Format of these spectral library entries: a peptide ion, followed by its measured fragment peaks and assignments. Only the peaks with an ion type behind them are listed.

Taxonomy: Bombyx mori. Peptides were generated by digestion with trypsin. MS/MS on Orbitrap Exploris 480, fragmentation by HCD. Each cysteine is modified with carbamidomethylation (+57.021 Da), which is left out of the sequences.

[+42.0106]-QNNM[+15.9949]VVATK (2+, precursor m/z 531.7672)
129.103 59 y1-H2O
130.087 34 y1-NH3
143.082 28 a1
147.113 78 y1
230.150 17 y2-H2O
248.161 69 y2
262.086 11 internal NM[+15.9949]
267.110 10 b2-H2O
268.094 12 b2-NH3
301.188 12 y3-H2O
319.200 100 y3
361.154 9 internal NM[+15.9949]V
382.138 7 b3-NH3
418.268 65 y4
517.337 30 y5
529.174 20 b4-NH3
600.376 10 y6-CH4SO
664.375 12 y6
714.418 22 y7-CH4SO
778.418 22 y7
892.465 11 y8
Confidence: 0.85